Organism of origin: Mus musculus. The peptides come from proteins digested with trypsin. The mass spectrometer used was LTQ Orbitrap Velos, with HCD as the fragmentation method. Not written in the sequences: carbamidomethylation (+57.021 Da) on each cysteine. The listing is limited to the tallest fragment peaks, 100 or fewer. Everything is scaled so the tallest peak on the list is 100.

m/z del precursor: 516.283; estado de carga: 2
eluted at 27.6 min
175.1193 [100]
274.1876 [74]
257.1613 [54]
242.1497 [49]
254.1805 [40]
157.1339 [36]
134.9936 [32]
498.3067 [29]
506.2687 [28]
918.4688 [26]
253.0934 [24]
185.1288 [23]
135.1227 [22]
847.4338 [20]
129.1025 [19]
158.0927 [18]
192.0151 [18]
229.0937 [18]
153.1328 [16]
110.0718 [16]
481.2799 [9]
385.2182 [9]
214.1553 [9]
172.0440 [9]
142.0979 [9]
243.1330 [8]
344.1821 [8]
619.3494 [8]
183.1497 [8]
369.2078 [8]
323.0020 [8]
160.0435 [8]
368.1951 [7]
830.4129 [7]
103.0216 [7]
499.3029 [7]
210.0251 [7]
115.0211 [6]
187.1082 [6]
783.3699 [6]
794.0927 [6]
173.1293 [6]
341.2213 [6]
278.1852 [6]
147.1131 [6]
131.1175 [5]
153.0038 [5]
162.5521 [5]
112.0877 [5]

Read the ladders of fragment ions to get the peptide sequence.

Precursor m/z = 516.283, charge = 2+, neutral mass = 1030.551 Da.

The y ions, taken from the C-terminus, build up from water plus a proton (19.018):
y1 153.1328: +134.1150 = K(+6.02)
y2 254.1805: +101.0477 = T
y3 369.2078: +115.0273 = D
y4 506.2687: +137.0609 = H
y5 619.3494: +113.0807 = L/I
y7 847.4338: +228.0844 = possibly M + P, or N + N (order not shown)
y8 918.4688: +71.0350 = A
From the final y ion to the whole peptide (MH+): 113.09 = L/I

These singly charged ions give only part of the sequence: LA(228.0844 Da)LHDTK(+6). L stands for leucine or isoleucine, which have the same mass.

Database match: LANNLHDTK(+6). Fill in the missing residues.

Gap 228.0844 -> NN (228.086)
The peptide's calculated mass is 1030.550 Da.

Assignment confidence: near certain, 99%
Fragment ions: 110.0718 immonium H | 135.1227 y(1)-H2O | 153.1328 y(1) | 157.1339 a(2) | 185.1288 b(2) | 254.1805 y(2) | 369.2078 y(3) | 506.2687 y(4) | 619.3494 y(5) | 830.4129 y(7)-NH3 | 847.4338 y(7) | 918.4688 y(8)